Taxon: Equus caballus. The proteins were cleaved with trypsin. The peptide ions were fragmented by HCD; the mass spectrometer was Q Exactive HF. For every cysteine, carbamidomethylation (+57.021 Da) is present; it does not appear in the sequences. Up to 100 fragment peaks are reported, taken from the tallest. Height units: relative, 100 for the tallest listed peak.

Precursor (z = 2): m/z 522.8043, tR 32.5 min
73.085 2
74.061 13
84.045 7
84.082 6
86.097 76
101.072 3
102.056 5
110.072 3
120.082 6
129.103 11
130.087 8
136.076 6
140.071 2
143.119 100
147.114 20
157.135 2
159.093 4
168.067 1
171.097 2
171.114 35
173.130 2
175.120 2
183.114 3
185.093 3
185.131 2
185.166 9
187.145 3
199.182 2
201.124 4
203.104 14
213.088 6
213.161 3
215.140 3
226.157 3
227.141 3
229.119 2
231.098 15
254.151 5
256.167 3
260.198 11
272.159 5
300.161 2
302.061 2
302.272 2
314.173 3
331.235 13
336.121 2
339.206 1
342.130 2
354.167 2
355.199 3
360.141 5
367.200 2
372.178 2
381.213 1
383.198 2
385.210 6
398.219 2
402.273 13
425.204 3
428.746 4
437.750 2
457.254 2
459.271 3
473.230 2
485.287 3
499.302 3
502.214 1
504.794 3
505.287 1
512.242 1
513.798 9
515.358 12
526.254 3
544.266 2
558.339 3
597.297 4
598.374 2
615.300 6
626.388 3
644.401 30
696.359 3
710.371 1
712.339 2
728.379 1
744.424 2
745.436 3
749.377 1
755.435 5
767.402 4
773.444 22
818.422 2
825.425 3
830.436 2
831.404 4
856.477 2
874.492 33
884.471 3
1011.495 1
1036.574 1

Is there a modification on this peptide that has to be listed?
No modifications to list.

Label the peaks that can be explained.
74.06 (imm(T)), 84.05 (imm(E-18)), 84.08 (imm(K-17)), 86.10 (imm(L/I)), 102.06 (imm(E)), 129.10 (y(1)-18), 130.09 (y(1)-17), 143.12 (a(2)), 147.11 (y(1)), 157.14 (internal LA-28), 171.11 (b(2)), 185.13 (internal LA), 187.15 (internal LT-28), 203.10 (internal TE-28), 213.09 (internal TE-18), 215.14 (internal LT), 231.10 (internal TE), 254.15 (b(3)-18), 256.17 (internal LAA), 260.20 (y(2)), 272.16 (b(3)), 314.17 (internal ELA), 331.24 (y(3)), 342.13 (internal TEE-18), 354.17 (internal EEL-18), 360.14 (internal TEE), 372.18 (internal EEL), 383.20 (b(4)-18), 385.21 (internal ELAA), 402.27 (y(4)), 428.75 (y(8)-18^2), 437.75 (y(8)^2), 473.23 (internal LTEE), 485.29 (y(9)-18^2), 512.24 (b(5)-18), 513.80 (precursor-18^2), 515.36 (y(5)), 626.39 (y(6)-18), 644.40 (y(6)), 696.36 (b(7)-18), 755.44 (y(7)-18), 767.40 (b(8)-18), 773.44 (y(7)), 856.48 (y(8)-18), 874.49 (y(8))

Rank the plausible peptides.
#1 GLTEELAALK, confident